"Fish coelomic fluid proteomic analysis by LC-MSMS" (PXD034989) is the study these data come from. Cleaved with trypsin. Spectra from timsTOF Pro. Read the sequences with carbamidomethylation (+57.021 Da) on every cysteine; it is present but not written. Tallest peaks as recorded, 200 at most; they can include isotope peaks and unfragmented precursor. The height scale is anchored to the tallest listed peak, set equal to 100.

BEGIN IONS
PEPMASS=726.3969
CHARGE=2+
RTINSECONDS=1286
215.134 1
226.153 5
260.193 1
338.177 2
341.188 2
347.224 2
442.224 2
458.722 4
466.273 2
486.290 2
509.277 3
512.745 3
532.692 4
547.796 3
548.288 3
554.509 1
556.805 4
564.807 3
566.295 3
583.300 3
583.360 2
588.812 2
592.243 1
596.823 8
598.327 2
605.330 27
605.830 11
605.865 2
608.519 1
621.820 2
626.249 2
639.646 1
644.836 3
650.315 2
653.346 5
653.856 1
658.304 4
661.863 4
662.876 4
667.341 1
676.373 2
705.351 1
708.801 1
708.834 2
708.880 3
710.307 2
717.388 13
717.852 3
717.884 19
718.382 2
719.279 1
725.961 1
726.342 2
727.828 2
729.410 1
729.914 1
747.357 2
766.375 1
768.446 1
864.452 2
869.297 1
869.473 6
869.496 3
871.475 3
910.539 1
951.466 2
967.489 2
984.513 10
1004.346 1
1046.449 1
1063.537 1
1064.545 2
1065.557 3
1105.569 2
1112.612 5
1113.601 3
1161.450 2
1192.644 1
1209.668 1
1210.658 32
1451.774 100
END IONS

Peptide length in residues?
13 amino acid residues.

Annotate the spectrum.
  1451.774 precursor
  605.330 y11++
  717.884 precursor-NH3++
  717.388 precursor-H2O++
  605.830 y11++ 13C
  984.513 y9
  596.823 y11-NH3++
  869.473 y8
  1112.612 y10
  653.346 b12++
  556.805 y10++
  661.863 y12++
  547.796 y10-H2O++
  548.288 y10-NH3++
  644.836 b12-NH3++
  583.300 b5
  347.224 y3
  598.327 y5
  967.489 y9-NH3
  466.273 y4-H2O
  951.466 b9-NH3
  718.382 precursor-NH3++ 13C
  1105.569 b10
  768.446 y7
  260.193 y2
  1209.668 y11
  1192.644 y11-NH3
  667.341 b6-NH3

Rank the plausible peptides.
ELPKDTGINHSLK - 99%

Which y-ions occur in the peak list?
y2, y3, y5, y7, y8, y9, y10, y11 and y12.

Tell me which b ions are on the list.
b5, b10 and b12.

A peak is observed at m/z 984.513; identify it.
The signal at m/z 984.513 corresponds to y9, namely the last 9 residues (DTGINHSLK), charge 1+.

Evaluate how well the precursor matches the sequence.
The calculated m/z is 726.3963, so the error is +0.9 ppm.